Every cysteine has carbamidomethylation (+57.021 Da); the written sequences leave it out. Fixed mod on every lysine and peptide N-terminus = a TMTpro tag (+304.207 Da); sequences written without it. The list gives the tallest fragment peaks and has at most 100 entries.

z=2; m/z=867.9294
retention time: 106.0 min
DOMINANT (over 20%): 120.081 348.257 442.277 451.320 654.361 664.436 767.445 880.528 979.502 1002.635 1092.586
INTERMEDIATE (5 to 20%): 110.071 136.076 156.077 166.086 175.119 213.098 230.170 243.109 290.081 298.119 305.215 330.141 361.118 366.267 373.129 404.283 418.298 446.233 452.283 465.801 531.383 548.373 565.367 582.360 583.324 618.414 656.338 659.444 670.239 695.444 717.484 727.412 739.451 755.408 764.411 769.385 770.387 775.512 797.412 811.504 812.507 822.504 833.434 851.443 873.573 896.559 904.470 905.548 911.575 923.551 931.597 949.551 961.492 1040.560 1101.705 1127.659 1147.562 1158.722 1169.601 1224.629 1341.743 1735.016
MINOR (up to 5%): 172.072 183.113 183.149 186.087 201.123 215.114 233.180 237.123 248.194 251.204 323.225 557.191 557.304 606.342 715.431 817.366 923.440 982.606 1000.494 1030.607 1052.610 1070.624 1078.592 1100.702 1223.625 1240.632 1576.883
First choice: FMALICEASGGGAF (99%)
Error: +0.1 ppm
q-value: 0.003
Protein: Coronin-1A (Coro1a, Q91ZN1)
Position in protein: 46-59
Species: Rattus norvegicus
Observed mass: 1733.844 Da
Cleavage: one end was not made by the enzyme
Labelled peaks: {"b4": 767.445, "b5": 880.528, "imm. F": 120.081, "b3": 654.361, "b2": 583.324, "b1": 452.283, "b6": 1040.560, "whole tag": 305.215, "b7": 1169.601, "y1": 166.086, "internal CEA": 361.118, "a4": 739.451, "internal GGGA": 243.109, "internal GGA": 186.087, "internal GGG": 172.072, "y2": 237.123, "b8": 1240.632}

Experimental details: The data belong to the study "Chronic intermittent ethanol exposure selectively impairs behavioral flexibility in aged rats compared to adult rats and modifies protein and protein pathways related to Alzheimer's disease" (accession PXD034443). The analysed material came from Rattus norvegicus. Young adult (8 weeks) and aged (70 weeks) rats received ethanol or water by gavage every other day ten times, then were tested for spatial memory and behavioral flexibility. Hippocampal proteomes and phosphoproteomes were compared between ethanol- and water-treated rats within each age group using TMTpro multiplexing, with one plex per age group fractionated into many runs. Recorded for this sample: material: hippocampus; time: aged (70 weeks old at start); tmt mix: ethanol gavage and water gavage rats; fraction: 15. Protease used: trypsin. Instrument | Q Exactive HF.